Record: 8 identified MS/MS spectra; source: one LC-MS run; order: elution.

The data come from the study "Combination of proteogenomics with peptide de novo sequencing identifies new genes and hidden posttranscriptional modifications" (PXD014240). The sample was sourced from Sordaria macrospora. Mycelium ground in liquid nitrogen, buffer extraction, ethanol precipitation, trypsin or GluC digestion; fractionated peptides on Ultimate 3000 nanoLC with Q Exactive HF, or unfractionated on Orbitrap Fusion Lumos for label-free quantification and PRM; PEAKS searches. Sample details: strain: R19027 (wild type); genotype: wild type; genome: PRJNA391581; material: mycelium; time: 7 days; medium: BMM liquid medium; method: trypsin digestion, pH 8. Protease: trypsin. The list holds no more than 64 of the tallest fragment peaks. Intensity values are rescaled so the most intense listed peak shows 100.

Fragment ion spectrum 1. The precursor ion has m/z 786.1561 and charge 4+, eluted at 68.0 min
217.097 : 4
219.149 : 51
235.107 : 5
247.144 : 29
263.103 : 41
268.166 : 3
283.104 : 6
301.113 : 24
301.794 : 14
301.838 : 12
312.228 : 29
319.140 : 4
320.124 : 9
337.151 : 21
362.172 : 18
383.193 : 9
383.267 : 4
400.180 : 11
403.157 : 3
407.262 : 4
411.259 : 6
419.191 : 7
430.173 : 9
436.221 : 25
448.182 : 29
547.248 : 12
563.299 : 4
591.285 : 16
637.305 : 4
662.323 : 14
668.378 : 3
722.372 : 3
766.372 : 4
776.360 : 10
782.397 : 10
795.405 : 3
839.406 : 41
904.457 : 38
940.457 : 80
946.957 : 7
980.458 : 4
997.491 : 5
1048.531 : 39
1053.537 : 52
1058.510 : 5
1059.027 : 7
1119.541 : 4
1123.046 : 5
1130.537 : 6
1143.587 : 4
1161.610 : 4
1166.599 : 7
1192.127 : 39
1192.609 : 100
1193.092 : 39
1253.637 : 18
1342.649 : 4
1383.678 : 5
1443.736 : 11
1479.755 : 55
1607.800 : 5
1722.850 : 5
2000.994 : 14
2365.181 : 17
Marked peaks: y8 (940.457); y13 (1479.755); y9 (1053.537); y7 (839.406); y22 2+ (1192.127); internal-FDGQ (448.182); b3 (312.228); internal-DGQ (301.113); internal-VFD (362.172); y11 (1253.637); y22-H2O (2365.181); internal-PGIDAH (591.285); y18 (2000.994); y6 (782.397); internal-PGID (383.193); internal-FDG (320.124); internal-VFDG (419.191); y19 2+ (1058.510); y3 (407.262); y21 2+ (1143.587); internal-PGI (268.166)
ID: VIVFDGQPGIDAHANKPESLLTGC(+57.02)NTFLK, 0.90

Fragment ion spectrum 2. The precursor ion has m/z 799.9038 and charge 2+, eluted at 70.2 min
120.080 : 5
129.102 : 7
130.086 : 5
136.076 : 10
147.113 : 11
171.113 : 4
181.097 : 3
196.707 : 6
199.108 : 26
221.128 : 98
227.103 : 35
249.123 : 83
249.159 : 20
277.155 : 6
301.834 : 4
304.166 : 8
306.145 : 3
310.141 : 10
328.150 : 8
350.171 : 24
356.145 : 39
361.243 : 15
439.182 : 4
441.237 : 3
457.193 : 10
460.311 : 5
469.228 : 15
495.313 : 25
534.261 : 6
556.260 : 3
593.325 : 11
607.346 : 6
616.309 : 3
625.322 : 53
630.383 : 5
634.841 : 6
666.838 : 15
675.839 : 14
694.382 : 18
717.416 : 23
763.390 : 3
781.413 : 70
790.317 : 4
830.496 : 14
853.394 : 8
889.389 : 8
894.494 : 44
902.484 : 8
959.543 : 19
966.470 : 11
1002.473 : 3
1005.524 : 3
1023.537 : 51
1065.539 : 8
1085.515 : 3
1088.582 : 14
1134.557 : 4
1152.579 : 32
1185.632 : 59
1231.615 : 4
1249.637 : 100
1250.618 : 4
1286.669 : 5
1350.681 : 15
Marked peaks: y11 (1249.637); a2 (221.128); b2 (249.123); y7 (781.413); y11-CH4SO (1185.632); y11 2+ (625.322); y9 (1023.537); y8 (894.494); internal-PEE (356.145); internal-PE (227.103); y10 (1152.579); internal-TP (199.108); b3 (350.171); y7-CH4SO (717.416); y9-CH4SO (959.543); y6 (694.382); y12 (1350.681); y12-H2O 2+ (666.838); y3 (361.243); internal-PEEI (469.228); y12 2+ (675.839); y8-CH4SO (830.496); y10-CH4SO (1088.582); y11-CH4SO 2+ (593.325); y1 (147.113); internal-TPE-H2O (310.141); internal-TPEE (457.193); internal-TPE (328.150); y1-H2O (129.102); y5 (607.346); Imm-F (120.080); y1-NH3 (130.086); y6-CH4SO (630.383); y4 (460.311); y11-H2O (1231.615); internal-TP-CO (171.113); y10-H2O (1134.557); y11-H2O 2+ (616.309); y9-H2O (1005.524); internal-TP-H2O (181.097); internal-PEEIS (556.260)
ID: TFTPEEISSM(+15.99)VLTK, 0.99

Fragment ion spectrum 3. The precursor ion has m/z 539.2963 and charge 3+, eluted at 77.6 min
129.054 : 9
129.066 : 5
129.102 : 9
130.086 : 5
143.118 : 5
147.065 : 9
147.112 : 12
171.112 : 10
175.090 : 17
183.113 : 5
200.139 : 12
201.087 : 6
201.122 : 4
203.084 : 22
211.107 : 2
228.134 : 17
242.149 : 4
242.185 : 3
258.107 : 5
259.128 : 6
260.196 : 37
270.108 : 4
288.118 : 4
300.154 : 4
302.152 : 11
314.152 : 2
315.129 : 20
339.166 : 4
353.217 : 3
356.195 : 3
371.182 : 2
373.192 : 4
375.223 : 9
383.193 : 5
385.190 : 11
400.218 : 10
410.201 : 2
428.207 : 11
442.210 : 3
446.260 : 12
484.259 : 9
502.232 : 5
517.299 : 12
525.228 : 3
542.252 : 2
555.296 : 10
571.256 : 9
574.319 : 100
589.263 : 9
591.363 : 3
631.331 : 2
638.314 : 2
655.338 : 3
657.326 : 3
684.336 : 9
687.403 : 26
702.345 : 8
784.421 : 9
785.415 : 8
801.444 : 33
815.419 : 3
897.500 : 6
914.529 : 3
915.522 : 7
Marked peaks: y6 (574.319); y2 (260.196); y8 (801.444); y7 (687.403); b2 (203.084); internal-GAAD (315.129); internal-LN (228.134); a2 (175.090); internal-LN-CO (200.139); y5 (517.299); y4 (446.260); y1 (147.112); b3 (302.152); internal-AV (171.112); y8-NH3 (784.421); b6 (589.263); b6-H2O (571.256); y1-H2O (129.102); b7-H2O (684.336); y3 (375.223); b7 (702.345); internal-AE (201.087); y9-NH3 (897.500); b5 (502.232); internal-AV-CO (143.118); y1-NH3 (130.086); internal-AAD (258.107); internal-SL-H2O (183.113); internal-GA (129.066); b4 (373.192); internal-AES (288.118); internal-VAE (300.154); internal-AVA (242.149); internal-SL (201.122); internal-AES-H2O (270.108); y2-H2O (242.185); y9 (914.529); internal-NLGA (356.195)
ID: MAVAESLLNLGAADIK, 0.99

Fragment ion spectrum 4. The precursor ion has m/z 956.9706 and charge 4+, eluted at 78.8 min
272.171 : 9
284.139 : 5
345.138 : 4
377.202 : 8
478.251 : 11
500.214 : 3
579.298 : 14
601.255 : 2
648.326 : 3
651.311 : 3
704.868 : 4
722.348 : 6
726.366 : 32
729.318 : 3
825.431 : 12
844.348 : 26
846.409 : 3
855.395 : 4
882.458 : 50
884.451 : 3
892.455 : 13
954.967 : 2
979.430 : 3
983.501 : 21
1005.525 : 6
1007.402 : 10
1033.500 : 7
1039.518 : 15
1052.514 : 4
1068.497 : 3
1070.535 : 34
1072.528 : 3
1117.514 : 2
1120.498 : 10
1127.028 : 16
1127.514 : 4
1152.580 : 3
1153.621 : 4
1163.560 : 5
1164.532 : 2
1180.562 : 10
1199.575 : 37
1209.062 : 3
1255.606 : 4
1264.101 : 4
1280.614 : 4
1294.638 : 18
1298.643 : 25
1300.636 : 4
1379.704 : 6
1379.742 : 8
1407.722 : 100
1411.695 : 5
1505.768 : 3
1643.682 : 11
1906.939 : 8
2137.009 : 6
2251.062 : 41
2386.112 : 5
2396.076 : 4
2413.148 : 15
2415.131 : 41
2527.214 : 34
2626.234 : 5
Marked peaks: b12 (1407.722); y8 (882.458); b20 (2251.062); y11 (1199.575); y10 (1070.535); b22 (2527.214); y6 (726.366); y12 (1298.643); y9 (983.501); b11 (1294.638); b8 (1039.518); y5 (579.298); y7 (825.431); y4 (478.251); b16 (1906.939); y3 (377.202); internal-PW (284.139); y10-H2O (1052.514); internal-TGAD (345.138); b22 2+ (1264.101); b22-NH3 2+ (1255.606); internal-PWSE (500.214); b20-NH3 2+ (1117.514)
ID: VKFYTERDPSAIPWSETGADYIVESTGVFTTTEK, 0.90

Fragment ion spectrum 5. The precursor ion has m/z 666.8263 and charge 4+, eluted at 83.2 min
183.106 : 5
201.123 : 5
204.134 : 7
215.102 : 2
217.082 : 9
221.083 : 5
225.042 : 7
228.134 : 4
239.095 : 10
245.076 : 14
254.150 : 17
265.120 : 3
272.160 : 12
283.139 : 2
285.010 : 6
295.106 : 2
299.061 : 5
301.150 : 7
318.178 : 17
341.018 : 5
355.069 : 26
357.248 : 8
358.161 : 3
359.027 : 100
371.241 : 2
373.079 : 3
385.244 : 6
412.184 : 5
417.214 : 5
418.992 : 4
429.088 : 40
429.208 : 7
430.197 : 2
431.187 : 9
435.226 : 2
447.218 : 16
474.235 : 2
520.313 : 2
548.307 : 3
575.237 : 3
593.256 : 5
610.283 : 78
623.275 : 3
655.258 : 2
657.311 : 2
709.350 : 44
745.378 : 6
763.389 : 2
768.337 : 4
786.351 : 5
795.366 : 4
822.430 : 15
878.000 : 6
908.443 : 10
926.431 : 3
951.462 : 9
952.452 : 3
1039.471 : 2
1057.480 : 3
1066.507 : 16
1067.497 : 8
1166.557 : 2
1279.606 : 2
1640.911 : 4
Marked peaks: y5 (610.283); y6 (709.350); b3-H2O (254.150); y3 (318.178); y4 (447.218); y9 (1066.507); y7 (822.430); internal-DE (245.076); b3 (272.160); b9-H2O (908.443); internal-DE-CO (217.082); a4 (357.248); y4-H2O (429.208); y2 (204.134); y3-NH3 (301.150); b8-H2O (745.378); b4 (385.244); y5-NH3 (593.256); b2 (201.123); internal-LN (228.134); b5 (548.307); internal-TY (265.120); internal-DEL (358.161); internal-SAIY (435.226); b8 (763.389); y11 (1279.606); a5 (520.313); y4-NH3 (430.197); internal-VD (215.102)
ID: LSAIYGGTYMLNTNVDELVYENGK, 0.99

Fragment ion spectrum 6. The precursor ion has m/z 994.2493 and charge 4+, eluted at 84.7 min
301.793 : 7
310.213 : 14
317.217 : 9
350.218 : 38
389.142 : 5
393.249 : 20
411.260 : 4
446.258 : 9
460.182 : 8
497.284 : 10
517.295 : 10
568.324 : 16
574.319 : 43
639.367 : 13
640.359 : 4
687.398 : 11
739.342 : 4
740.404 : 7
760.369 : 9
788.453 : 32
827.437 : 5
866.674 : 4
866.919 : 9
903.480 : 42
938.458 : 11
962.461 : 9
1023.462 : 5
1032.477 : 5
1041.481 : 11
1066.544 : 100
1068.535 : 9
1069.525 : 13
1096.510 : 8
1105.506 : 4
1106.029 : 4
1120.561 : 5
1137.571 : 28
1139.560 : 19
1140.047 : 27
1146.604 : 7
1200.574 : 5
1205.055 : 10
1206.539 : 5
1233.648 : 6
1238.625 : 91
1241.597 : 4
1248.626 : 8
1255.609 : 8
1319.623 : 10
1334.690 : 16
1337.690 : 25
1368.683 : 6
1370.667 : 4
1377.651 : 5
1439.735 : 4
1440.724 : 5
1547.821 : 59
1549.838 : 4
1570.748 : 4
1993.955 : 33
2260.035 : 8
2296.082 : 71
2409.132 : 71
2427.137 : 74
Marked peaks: y10 (1066.544); y12 (1238.625); b23 (2427.137); b22 (2296.082); b23-H2O (2409.132); y15 (1547.821); y6 (574.319); y9 (903.480); b3 (350.218); b19 (1993.955); y8 (788.453); y11 (1137.571); b22-NH3 2+ (1140.047); y13 (1337.690); b22-H2O 2+ (1139.560); b5 (568.324); internal-PIV (310.213); b6 (639.367); b10 (1069.525); y7 (687.398); b9-NH3 (938.458); b4 (497.284); b23-H2O 2+ (1205.055); y5 (517.295); y3 (317.217); y4 (446.258); b31 3+ (1096.510); b11 (1255.609); b7 (740.404); b12 (1368.683); b8 (827.437); y11-NH3 (1120.561); b20-NH3 2+ (1032.477); internal-PIVT (411.260); b13 (1439.735)
ID: VHIFAATSQNWLAMSHGAASQSMPIVTAYDTLGAEGLK, 0.99

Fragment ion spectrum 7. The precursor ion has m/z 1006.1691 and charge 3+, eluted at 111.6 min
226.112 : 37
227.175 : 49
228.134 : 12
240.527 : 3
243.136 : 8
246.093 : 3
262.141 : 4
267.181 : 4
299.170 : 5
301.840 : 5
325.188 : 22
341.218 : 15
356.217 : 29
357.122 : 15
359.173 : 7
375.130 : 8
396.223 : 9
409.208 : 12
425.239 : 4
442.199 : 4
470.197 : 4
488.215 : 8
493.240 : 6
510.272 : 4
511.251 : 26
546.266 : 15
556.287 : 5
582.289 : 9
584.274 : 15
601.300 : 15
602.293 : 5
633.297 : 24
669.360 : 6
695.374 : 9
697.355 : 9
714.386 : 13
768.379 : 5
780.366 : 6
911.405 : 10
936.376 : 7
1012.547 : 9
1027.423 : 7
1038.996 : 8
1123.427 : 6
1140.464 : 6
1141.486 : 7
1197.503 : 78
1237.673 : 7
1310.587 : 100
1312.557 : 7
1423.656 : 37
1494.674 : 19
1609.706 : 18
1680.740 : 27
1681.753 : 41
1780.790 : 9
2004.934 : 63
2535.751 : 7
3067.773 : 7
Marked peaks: y11 (1310.587); y10 (1197.503); y18 (2004.934); b2 (227.175); y15 M+1 (1681.753); y12 (1423.656); b3 (356.217); y15 (1680.740); internal-PQVAD (511.251); y5 (633.297); internal-PQV (325.188); y14 (1609.706); b5-NH3 (584.274); y4 (546.266); internal-EMN-H2O (357.122); b5 (601.300); internal-NLL (341.218); b6 (714.386); internal-NL (228.134); y3 (409.208); y7 (911.405); internal-LNAP (396.223); b9 (1012.547); internal-PQVADA (582.289); b6-NH3 (697.355); internal-LE (243.136); internal-EMN (375.130); internal-LEMN (488.215); b11 (1237.673); internal-MNL (359.173); y9 (1140.464); y6 (780.366); internal-LNA (299.170); y2 (262.141)
ID: LLEMNLLNAPQVADAILGNDMFSHFDK, 0.99

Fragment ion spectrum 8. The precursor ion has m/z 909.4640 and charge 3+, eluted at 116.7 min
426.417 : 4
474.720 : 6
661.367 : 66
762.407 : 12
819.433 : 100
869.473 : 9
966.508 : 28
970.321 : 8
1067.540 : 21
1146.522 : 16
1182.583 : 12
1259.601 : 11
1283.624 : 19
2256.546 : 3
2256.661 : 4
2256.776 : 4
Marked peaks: y7 (819.433); y5 (661.367); y8 (966.508); y9 (1067.540); y11 (1283.624); b11 (1146.522); y10 (1182.583); y6 (762.407); b12 (1259.601)
ID: WVGC(+57.02)YGPGVLGIALTDTFGTPEFLR, 0.90